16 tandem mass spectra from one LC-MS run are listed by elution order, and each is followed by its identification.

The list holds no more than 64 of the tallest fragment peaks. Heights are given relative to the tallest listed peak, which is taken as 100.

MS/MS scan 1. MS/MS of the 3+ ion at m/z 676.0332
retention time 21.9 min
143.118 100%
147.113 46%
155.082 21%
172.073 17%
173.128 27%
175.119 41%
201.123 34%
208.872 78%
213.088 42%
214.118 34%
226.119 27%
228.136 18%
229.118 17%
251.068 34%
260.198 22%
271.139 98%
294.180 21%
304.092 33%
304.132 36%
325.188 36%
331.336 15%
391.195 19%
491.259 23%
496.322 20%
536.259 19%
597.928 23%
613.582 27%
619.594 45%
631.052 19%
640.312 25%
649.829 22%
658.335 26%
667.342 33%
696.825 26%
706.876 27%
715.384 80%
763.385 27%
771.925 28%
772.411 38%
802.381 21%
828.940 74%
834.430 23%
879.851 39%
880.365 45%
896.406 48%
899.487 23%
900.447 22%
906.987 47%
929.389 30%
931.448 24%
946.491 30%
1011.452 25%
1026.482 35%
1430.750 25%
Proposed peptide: VNGVNISTATHHEAVHVLK
Confidence in the match: 99%
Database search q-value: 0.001 | Precursor neutral mass: 2025.078 Da | Residues whose order the peaks leave open: V1-N2, S7-V15
Peak assignments:
271.139  b3
715.384  y13^2
828.940  y15^2
906.987  y17^2
147.113  y1
214.118  b2
667.342  b7-NH3
771.925  y14^2
706.876  y13-NH3^2
834.430  b16^2
260.198  y2
496.322  y4

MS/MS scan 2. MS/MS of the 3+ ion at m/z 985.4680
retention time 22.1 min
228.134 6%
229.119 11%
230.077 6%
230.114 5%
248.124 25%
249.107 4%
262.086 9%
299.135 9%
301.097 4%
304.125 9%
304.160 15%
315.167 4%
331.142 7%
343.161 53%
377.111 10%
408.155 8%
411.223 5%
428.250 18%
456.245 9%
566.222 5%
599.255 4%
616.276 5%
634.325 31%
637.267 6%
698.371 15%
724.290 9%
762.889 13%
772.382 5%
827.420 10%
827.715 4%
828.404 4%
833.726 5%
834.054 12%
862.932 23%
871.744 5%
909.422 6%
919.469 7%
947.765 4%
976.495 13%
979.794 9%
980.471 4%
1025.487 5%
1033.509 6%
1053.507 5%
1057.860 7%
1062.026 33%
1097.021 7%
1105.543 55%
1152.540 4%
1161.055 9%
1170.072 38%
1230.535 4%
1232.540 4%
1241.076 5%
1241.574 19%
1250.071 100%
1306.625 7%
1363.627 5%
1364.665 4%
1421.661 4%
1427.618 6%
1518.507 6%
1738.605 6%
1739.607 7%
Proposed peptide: LDNIC(cam)ESGNNIAEEKPQNRPEIEER
Confidence in the match: 99%
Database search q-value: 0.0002 | Precursor neutral mass: 2953.382 Da | Residues whose order the peaks leave open: L1-D2, P16-R19, P20-E23, E24-R25
Peak assignments:
1250.071  y21^2
1105.543  y19^2
343.161  b3
1170.072  y20^2
1062.026  y18^2
634.325  y10^2
862.932  y14^2
1241.574  y21-NH3^2
428.250  a4
698.371  y11^2
304.160  y2
762.889  y12^2
976.495  y16^2
229.119  b2
827.420  y13^2
377.111  internal C(cam)ES
456.245  b4
979.794  p-NH3^3
1161.055  y20-H2O^2
1306.625  y22^2
919.469  y15^2
1097.021  y19-NH3^2
1033.509  y17^2
230.077  internal DN
228.134  internal NI
772.382  y6
1025.487  y8-NH3
1363.627  y23^2
616.276  b5
1241.076  y21-H2O^2
1053.507  y18-NH3^2
599.255  b5-NH3
1230.535  b11
315.167  a3

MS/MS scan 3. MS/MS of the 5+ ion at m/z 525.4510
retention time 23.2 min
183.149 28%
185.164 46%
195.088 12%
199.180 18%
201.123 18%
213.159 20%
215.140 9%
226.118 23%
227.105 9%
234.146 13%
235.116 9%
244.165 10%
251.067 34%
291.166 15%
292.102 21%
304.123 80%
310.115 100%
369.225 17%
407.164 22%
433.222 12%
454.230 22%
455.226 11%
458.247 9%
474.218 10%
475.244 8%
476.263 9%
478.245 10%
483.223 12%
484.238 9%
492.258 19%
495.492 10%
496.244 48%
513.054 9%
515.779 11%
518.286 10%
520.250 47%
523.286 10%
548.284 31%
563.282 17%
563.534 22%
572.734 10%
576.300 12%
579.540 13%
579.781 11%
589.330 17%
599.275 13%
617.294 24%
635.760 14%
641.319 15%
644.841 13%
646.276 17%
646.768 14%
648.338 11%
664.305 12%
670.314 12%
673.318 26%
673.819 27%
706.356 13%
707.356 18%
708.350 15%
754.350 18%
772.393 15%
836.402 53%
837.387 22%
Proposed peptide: HGDPLKVEDVNKFDQM(ox)HYYGSK
Confidence in the match: 99%
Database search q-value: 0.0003 | Precursor neutral mass: 2622.219 Da | Residues whose order the peaks leave open: H1-G2, V7-D9, V10-K12, D14-M16, S21-K22
Peak assignments:
310.115  b3
496.244  b9^2
520.250  b5
617.294  y5
454.230  y4
837.387  y7-CH4SO
407.164  b4
292.102  b3-H2O
492.258  a5
754.350  y6
646.276  y10^2
291.166  y3
599.275  y5-H2O
234.146  y2
195.088  b2
648.338  b6
572.734  y9^2

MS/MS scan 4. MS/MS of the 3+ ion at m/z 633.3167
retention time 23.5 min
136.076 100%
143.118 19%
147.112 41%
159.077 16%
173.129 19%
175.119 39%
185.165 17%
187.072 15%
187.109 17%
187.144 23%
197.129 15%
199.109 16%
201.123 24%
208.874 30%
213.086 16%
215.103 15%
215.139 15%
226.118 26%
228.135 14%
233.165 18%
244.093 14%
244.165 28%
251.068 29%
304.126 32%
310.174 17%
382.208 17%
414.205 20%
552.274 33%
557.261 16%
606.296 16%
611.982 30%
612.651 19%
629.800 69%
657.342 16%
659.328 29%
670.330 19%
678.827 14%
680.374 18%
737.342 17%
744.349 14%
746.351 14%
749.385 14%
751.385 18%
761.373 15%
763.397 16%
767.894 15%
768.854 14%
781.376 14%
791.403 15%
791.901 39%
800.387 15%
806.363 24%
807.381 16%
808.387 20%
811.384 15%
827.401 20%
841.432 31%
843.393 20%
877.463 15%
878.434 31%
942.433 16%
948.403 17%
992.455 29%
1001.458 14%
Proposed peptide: ADINKDSLVDM(ox)KEFTR
Confidence in the match: 90%
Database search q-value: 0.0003 | Precursor neutral mass: 1896.928 Da | Residues whose order the peaks leave open: A1-D2, I3-N4, D6-S7, L8-V9, E13-T15
Peak assignments:
175.119  y1
552.274  y4
878.434  y7-CH4SO
611.982  p-CH4SO^3
827.401  y6
414.205  b4
680.374  y5
942.433  y7
159.077  a2
187.072  b2
744.349  b7
678.827  y11^2

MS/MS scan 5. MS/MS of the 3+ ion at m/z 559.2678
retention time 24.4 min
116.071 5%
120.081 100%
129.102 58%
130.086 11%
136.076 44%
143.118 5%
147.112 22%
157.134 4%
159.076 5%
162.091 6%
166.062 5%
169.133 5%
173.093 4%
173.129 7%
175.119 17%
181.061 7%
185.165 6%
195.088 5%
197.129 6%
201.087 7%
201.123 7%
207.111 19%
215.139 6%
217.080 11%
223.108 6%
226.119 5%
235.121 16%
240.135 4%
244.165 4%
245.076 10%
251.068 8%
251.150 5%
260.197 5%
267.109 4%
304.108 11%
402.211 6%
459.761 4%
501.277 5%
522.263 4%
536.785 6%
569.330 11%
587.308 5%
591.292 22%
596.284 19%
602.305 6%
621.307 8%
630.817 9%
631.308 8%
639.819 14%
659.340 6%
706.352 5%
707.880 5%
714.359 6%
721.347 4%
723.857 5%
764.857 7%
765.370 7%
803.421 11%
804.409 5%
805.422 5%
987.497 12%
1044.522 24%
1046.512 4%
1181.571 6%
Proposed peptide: FSYPHGPSPTEESLK
Confidence in the match: 99%
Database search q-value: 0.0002 | Precursor neutral mass: 1674.782 Da | Residues whose order the peaks leave open: P7-S8, T10-S13
Peak assignments:
120.081  F immonium
129.102  y1-H2O
136.076  Y immonium
1044.522  y10
591.292  y11^2
147.112  y1
207.111  a2
235.121  internal PH
639.819  y12^2
987.497  y9
217.080  internal ES
130.086  y1-NH3
803.421  y7
630.817  y12-H2O^2
631.308  y12-NH3^2
764.857  y14^2
201.123  internal SL
173.129  internal SL-CO
402.211  y7^2
1181.571  y11
195.088  internal HG
587.308  y5-H2O
260.197  y2
706.352  y6
721.347  y13^2

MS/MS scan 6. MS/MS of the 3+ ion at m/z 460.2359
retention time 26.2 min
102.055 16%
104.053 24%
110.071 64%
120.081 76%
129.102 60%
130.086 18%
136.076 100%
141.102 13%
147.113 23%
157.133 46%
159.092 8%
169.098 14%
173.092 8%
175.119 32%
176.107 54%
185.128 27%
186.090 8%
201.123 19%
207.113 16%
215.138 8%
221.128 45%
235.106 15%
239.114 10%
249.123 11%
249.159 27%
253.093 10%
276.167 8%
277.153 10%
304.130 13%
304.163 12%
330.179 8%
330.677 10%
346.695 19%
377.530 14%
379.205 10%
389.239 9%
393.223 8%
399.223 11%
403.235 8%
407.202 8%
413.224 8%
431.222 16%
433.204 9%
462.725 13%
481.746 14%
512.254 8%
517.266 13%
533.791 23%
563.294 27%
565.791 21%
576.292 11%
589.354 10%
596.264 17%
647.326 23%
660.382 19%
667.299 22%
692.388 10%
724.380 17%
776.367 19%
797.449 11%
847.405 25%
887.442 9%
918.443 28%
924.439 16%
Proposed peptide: FTPATHAM(ox)LAFR
Confidence in the match: 99%
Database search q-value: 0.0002 | Precursor neutral mass: 1377.686 Da | Residues whose order the peaks leave open: F1-T2, A7-L9, A10-F11
Peak assignments:
120.081  F immonium
110.071  H immonium
221.128  a2
175.119  y1
104.053  M immonium
533.791  y10-CH4SO^2
565.791  y10^2
660.382  y6-CH4SO
724.380  y6
431.222  y7^2
481.746  y8^2
377.530  y10^3
517.266  y9^2
399.223  y7-CH4SO^2
249.123  b2
393.223  y3
407.202  internal PATH
Probable co-eluting peptide: KHEAIETDIMAYEER (4+), giving y2 304.163, y3 433.204, y4 596.264, y5 667.299, b8 924.439

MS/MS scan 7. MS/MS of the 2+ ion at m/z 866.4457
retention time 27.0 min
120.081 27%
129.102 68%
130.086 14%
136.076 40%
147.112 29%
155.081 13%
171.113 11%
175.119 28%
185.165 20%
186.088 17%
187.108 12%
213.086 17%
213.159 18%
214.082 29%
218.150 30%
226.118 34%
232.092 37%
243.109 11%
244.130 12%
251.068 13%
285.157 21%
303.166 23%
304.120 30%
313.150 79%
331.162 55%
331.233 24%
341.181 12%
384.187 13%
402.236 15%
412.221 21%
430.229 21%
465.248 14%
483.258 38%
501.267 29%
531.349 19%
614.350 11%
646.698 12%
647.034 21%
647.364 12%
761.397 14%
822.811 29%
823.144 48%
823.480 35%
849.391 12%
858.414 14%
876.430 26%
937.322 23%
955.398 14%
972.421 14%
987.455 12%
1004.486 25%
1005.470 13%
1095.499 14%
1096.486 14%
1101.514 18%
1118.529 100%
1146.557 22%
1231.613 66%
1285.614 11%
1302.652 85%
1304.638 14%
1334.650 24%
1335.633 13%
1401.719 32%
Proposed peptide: SGSVVAINQDDDTVIAK
Confidence in the match: 90%
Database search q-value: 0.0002 | Precursor neutral mass: 1730.877 Da | Residues whose order the peaks leave open: S1-S3, T13-V14
Peak assignments:
1118.529  y10
1302.652  y12
313.150  b4-H2O
129.102  y1-H2O
1231.613  y11
331.162  b4
483.258  b6-H2O
232.092  b3
226.118  internal GSV-H2O
1401.719  y13
218.150  y2
147.112  y1
214.082  b3-H2O
501.267  b6
876.430  y8
1004.486  y9
331.233  y3
303.166  a4
430.229  b5
412.221  b5-H2O
185.165  internal VI-CO
531.349  y5
1101.514  y10-NH3
213.159  internal VI
402.236  a5
130.086  y1-NH3
761.397  y7
858.414  y8-H2O
244.130  internal GSV
187.108  internal SV
987.455  y9-NH3
1285.614  y12-NH3
243.109  internal NQ
614.350  b7
171.113  internal VA

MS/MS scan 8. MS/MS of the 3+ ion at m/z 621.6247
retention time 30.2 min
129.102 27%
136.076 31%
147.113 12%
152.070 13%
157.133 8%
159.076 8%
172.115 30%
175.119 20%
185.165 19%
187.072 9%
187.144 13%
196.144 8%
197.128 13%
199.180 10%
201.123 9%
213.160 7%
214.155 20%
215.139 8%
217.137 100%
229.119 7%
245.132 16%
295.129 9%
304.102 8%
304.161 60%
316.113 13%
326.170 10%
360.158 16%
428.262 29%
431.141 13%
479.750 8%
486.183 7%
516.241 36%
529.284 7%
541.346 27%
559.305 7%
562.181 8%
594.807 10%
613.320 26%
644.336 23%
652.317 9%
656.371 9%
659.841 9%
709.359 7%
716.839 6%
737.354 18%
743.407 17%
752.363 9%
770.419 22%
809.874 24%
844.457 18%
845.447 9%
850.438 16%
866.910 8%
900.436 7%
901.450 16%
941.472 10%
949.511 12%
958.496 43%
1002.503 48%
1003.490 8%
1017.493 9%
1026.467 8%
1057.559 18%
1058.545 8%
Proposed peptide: MLDAEDMVNTVKPDER
Confidence in the match: 99%
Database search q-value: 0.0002 | Precursor neutral mass: 1861.852 Da | Residues whose order the peaks leave open: M1-L2, P13-D14
Peak assignments:
217.137  a2
304.161  y2
958.496  y8
516.241  y4
809.874  y14^2
644.336  y5
175.119  y1
844.457  y7
1057.559  y9
743.407  y6
360.158  b3
245.132  b2
316.113  internal DAE
431.141  internal DAED
594.807  y10^2
941.472  y8-NH3
752.363  y13^2
187.072  internal DA
201.123  internal TV
652.317  y11^2
479.750  y8^2
159.076  internal DA-CO
529.284  y9^2
229.119  internal LD
716.839  y12^2

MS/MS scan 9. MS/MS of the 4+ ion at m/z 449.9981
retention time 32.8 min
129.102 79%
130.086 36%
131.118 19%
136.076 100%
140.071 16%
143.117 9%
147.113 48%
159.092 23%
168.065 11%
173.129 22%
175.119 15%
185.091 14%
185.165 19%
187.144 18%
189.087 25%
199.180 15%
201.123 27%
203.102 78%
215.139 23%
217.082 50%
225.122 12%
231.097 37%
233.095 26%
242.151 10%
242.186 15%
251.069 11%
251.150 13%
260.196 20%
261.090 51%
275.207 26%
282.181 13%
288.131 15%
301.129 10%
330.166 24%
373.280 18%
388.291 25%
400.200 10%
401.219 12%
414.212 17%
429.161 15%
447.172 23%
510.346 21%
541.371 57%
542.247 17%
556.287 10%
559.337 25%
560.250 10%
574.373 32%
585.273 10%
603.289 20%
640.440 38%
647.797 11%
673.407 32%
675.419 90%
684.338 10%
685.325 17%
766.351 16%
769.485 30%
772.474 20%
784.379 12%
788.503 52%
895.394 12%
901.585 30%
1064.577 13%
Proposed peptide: LQGPHTVYEVYHLLK
Confidence in the match: 99%
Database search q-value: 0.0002 | Precursor neutral mass: 1795.963 Da | Residues whose order the peaks leave open: L1-Q2, G3-V7, Y8-E9
Peak assignments:
136.076  Y immonium
129.102  y1-H2O
147.113  y1
130.086  y1-NH3
673.407  y5
510.346  y4
772.474  y6
260.196  y2
187.144  y3^2
373.280  y3
414.212  internal YHL
242.186  y2-H2O
1064.577  y8
225.122  b2-NH3
242.151  b2
400.200  internal VYH
Probable co-eluting peptide: TESEIITWLKK (3+), giving b2 231.097, y2 275.207, y3 388.291, b4 447.172, y4 574.373, y5 675.419, y6 788.503, y7 901.585

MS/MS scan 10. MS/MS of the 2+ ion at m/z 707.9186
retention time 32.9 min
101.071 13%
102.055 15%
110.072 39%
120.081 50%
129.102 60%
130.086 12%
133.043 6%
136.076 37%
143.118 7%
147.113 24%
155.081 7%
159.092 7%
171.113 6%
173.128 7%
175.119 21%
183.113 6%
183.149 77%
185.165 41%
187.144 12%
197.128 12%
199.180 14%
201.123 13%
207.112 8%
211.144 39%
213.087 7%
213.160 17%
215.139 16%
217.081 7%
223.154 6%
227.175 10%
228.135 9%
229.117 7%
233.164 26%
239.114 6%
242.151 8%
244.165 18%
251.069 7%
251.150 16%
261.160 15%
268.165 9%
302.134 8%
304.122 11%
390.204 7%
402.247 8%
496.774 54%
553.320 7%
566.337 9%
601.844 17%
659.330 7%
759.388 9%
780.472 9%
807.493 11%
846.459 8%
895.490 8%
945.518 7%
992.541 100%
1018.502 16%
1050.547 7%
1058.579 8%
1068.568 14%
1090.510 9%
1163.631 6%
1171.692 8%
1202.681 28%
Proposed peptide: LVPLPDTISGFKK
Confidence in the match: 99%
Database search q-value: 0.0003 | Precursor neutral mass: 1413.823 Da | Residues whose order the peaks leave open: L1-V2, T7-I8, S9-K12
Peak assignments:
992.541  y9
129.102  y1-H2O
496.774  y9^2
120.081  F immonium
185.165  a2
1202.681  y11
147.113  y1
601.844  y11^2
213.160  b2
130.086  y1-NH3
566.337  y5
780.472  y7
895.490  y8
553.320  y10^2

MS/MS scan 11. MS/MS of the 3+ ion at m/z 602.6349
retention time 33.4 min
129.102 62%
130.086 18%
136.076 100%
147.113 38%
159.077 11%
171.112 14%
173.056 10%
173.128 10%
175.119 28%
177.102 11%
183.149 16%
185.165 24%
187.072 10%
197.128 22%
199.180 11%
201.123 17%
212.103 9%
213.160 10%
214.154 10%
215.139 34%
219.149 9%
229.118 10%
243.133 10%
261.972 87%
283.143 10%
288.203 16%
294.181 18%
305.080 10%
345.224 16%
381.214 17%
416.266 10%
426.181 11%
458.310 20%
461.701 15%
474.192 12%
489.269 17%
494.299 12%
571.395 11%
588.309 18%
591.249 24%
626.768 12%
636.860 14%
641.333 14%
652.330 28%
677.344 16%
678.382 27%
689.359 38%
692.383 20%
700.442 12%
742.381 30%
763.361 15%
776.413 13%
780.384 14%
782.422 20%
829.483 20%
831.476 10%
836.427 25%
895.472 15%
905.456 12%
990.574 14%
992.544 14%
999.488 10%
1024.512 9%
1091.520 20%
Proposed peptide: KFNTLFSGMQYAEAAK
Confidence in the match: 90%
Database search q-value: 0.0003 | Precursor neutral mass: 1804.883 Da | Residues whose order the peaks leave open: K1-G8, A12-A15
Peak assignments:
136.076  Y immonium
129.102  y1-H2O
147.113  y1
652.330  y6
130.086  y1-NH3
201.123  y2-NH3
489.269  y5
895.472  b8
763.361  y7-NH3
780.384  y7

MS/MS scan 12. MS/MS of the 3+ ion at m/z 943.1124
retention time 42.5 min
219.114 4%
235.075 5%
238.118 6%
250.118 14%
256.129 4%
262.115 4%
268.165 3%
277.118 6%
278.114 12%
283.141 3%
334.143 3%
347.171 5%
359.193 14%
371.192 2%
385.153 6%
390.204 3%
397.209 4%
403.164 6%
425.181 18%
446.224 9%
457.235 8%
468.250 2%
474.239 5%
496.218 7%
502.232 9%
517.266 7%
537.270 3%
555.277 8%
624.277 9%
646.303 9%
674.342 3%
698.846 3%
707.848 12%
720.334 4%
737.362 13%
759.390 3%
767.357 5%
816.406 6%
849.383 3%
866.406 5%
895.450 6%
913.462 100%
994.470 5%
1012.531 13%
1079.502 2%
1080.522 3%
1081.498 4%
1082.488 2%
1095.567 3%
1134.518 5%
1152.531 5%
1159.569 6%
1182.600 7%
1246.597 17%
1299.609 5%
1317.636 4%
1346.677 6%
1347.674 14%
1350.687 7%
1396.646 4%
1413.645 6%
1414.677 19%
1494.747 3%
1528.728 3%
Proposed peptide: NYFAQIEQSAFNPASM(ox)VPGIEASPDK
Confidence in the match: 99%
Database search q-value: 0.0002 | Precursor neutral mass: 2826.315 Da | Residues whose order the peaks leave open: N1-Y2, P24-K26
Peak assignments:
913.462  y9
1414.677  y14
425.181  b3
1246.597  y12
250.118  a2
359.193  y3
737.362  b6
1012.531  y10
707.848  y14^2
278.114  b2
624.277  b5
502.232  internal PASM(ox)V
446.224  y4
646.303  y6
457.235  y9^2
555.277  internal PGIEAS
1182.600  y12-CH4SO
496.218  b4
517.266  y5
1350.687  y14-CH4SO
1413.645  b12
1159.569  y11
816.406  y8
403.164  internal PASM(ox)
895.450  y9-H2O
238.118  internal PAS-H2O
235.075  internal SM(ox)
866.406  b7
1134.518  b10-H2O
1299.609  b11
347.171  internal FAQ
1152.531  b10
994.470  b8
1081.498  b9
1317.636  y13
256.129  internal PAS
397.209  internal PGIE
720.334  b6-NH3
219.114  internal FA
268.165  internal PGI
1095.567  y11-CH4SO
334.143  internal SM(ox)V
283.141  internal NPA
698.846  y14-H2O^2
849.383  b7-NH3
1528.728  y15
759.390  y7
371.192  y7-H2O^2

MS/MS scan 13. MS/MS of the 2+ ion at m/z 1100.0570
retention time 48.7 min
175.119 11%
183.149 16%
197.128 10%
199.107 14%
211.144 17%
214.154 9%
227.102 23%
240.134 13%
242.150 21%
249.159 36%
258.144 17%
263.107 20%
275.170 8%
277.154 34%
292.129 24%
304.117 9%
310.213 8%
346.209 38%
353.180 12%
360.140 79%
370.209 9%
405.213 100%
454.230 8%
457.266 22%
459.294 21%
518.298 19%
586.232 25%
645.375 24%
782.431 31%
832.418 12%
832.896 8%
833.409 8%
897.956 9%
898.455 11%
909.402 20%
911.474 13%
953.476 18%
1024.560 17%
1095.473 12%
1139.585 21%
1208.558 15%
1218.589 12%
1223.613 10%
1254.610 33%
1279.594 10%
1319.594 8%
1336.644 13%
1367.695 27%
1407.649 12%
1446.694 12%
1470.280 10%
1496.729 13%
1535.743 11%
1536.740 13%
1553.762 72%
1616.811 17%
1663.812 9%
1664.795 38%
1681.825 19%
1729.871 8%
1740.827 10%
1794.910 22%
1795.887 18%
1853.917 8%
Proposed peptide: LYQLQGEIDDLEHWIAQK
Confidence in the match: 99%
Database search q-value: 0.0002 | Precursor neutral mass: 2198.099 Da | Residues whose order the peaks leave open: L1-Y2, Q17-K18
Peak assignments:
405.213  b3
1553.762  y13
346.209  y3
1664.795  y14-NH3
249.159  a2
277.154  b2
1254.610  y10
782.431  y6
1367.695  y11
292.129  internal YQ
645.375  y5
1794.910  y15
242.150  internal QL
459.294  y4
1139.585  y9
1681.825  y14
518.298  b4
953.476  y16-NH3^2
1024.560  y8
258.144  y2-NH3
911.474  y7
1536.740  b13-H2O
1496.729  y12
832.418  b7
898.455  y15^2 iso1
1535.743  y13-H2O
1740.827  b14
214.154  internal QL-CO
897.956  y15^2
370.209  internal QLQ
1663.812  y14-H2O
832.896  y14-NH3^2
1853.917  b15
275.170  y2

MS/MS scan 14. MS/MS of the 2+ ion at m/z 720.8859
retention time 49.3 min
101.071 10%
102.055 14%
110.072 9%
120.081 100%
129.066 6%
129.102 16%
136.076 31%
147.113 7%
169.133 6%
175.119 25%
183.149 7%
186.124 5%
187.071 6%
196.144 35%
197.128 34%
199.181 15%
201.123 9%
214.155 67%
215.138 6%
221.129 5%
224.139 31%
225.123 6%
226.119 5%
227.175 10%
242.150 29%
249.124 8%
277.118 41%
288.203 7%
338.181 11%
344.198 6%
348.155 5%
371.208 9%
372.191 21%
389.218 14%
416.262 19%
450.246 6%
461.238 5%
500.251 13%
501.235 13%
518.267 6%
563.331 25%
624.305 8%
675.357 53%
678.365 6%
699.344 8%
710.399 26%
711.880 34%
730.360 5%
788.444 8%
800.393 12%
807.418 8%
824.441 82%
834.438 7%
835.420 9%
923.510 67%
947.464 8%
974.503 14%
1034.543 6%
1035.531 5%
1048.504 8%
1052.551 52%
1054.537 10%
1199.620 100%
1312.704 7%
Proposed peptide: QLFEVNFFGALR
Confidence in the match: 99%
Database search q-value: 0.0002 | Precursor neutral mass: 1439.757 Da | Residues whose order the peaks leave open: G9-A10
Peak assignments:
120.081  F immonium
1199.620  y10
824.441  y7
923.510  y8
214.155  a2
1052.551  y9
277.118  internal FE
711.880  p-H2O^2
224.139  b2-H2O
242.150  b2
710.399  y6
175.119  y1
563.331  y5
372.191  b3-NH3
416.262  y4
389.218  b3
102.055  E immonium
501.235  b4-NH3
500.251  b4-H2O
101.071  a1
371.208  b3-H2O
807.418  y7-NH3
249.124  internal FE-CO
1312.704  y11
288.203  y2
1034.543  y9-H2O
225.123  b2-NH3
129.066  internal GA
1035.531  y9-NH3

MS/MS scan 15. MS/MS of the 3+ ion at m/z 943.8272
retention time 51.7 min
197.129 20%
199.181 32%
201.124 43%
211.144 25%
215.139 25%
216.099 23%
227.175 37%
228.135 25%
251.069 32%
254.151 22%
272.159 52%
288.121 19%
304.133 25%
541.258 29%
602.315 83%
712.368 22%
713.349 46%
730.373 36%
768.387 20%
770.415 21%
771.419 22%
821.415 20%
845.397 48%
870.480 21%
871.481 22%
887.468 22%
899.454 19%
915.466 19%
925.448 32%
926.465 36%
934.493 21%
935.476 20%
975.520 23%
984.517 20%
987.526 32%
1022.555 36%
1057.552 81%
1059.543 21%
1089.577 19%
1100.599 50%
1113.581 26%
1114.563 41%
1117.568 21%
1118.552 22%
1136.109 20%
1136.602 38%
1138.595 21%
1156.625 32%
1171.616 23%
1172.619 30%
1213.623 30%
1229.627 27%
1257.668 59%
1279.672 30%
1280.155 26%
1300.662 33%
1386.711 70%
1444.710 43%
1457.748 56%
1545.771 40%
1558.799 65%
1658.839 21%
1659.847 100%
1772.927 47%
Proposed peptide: TAVTDAAGVASLLTTAETVIVDQPKDDK
Confidence in the match: 98%
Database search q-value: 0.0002 | Precursor neutral mass: 2828.460 Da | Residues whose order the peaks leave open: T1-V3, T4-D5, G8-V9, A10-L12, I20-V21, P24-K28
Peak assignments:
1659.847  y15
602.315  y5
1057.552  b12
1386.711  y12
1558.799  y14
1257.668  y11
1457.748  y13
272.159  b3
1100.599  y21^2
845.397  y7
1772.927  b19
713.349  y6-NH3
201.124  internal VT
1136.602  y22^2 iso1
227.175  internal LL
730.373  y6
1022.555  y19^2
926.465  b11-H2O
1156.625  y10
199.181  internal LL-CO
1279.672  y25^2
541.258  b6-H2O
215.139  internal LT
228.135  internal AGV
1171.616  y23^2
254.151  b3-H2O
712.368  y6-H2O
934.493  y17-H2O^2
768.387  b9-H2O
1136.109  y22^2
821.415  y15-H2O^2
197.129  internal LT-H2O
288.121  internal TDA

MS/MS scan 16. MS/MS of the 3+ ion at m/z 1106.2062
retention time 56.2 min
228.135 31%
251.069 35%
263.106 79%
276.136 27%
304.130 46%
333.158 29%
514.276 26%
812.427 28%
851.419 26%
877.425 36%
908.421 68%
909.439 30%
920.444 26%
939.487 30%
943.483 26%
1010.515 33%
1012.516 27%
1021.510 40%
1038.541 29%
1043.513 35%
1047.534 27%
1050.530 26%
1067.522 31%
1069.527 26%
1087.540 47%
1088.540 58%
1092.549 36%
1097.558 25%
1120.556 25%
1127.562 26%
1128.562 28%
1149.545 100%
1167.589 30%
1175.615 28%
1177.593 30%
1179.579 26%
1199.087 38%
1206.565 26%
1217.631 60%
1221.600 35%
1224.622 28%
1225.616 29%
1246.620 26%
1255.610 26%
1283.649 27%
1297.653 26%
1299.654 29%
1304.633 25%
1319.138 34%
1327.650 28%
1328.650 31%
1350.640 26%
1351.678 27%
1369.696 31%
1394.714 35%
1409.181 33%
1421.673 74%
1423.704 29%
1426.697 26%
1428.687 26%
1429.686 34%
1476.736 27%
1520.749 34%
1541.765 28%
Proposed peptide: VLSEAYQEVPDWLEHVAEEAIGSSYGPAGGR
Confidence in the match: 90%
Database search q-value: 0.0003 | Precursor neutral mass: 3315.597 Da | Residues whose order the peaks leave open: V1-A5, Q7-E8, P10-D11, W12-H15, S23-Y25, G26-R31
Peak assignments:
1149.545  y22^2
1421.673  y15
908.421  y10
1021.510  y11
1199.087  y23^2
1092.549  y12
1221.600  y13
1043.513  y20^2
1520.749  y16
1319.138  y25-NH3^2
1409.181  y26^2
1224.622  b22-H2O^2
1327.650  y25^2
514.276  y6
851.419  y9
1350.640  y14
920.444  b8

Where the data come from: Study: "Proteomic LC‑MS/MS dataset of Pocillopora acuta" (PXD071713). In terms of species, the sample is from Pocillopora acuta. Conditions of this sample: material: whole larvae (pool of 10); time: stage 4 settler. The proteins had been digested by trypsin. Acquisition details: instrument Q Exactive HF, fragmentation HCD.